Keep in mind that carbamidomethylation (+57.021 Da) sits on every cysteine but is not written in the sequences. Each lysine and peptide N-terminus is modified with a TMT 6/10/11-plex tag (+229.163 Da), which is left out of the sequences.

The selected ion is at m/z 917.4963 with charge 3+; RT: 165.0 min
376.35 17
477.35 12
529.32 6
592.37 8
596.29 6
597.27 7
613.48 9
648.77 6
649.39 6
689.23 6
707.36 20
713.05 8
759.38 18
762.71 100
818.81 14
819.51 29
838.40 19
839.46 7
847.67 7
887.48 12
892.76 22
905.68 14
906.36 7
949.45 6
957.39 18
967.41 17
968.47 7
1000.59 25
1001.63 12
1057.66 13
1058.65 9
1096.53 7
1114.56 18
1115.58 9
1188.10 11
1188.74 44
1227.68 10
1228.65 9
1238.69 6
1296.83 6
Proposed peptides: {"DITSIQLGPAAQVLFEMDDTK": "confident"}
Modifications: only the fixed ones | Monoisotopic mass: 2749.4614 Da | Error: +2.1 ppm | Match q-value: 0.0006 | Source protein: PH domain-containing protein (PAPYR_4931, A0ABQ8UIS6) | Residues: 72-92 | Taxon: Paratrimastix pyriformis | Measured neutral mass: 2749.467 Da | Cleavage: one end was not made by the enzyme | Order not fixed by the main ion series: D1-I5, P9-A10
Identified fragments:
b13++: 762.71
b7+: 1000.59
b15++: 892.76
y4+: 707.36
y5+: 838.40
b5+: 759.38
b16++: 957.39
y7+: 1114.56
y1+: 376.35
y6+: 967.41
b14++: 818.81
b8+: 1057.66
b7+ isotope: 1001.63
y2+: 477.35
b6+: 887.48
b20++: 1188.10
y8+: 1227.68
b10++: 613.48
b8+ isotope: 1058.65
y8+ isotope: 1228.65
y7+ isotope: 1115.58
y3+: 592.37
b12++: 713.05
y5+ isotope: 839.46
y13++: 847.67
y6+ isotope: 968.47
y6-H2O+: 949.45
b11++: 648.77
b11+: 1296.83
b8++: 529.32

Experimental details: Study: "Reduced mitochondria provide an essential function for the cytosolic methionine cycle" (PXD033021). The biological source of the sample is Paratrimastix pyriformis. The sample: material: cells; tmt channels: differential centrifugation subcellular fractions (LOPIT). The protein sample was treated with trypsin for digestion. The instrument in this experiment was Orbitrap Fusion; ions were fragmented by CID. MS2 resolution: low (0.5 m/z tolerance).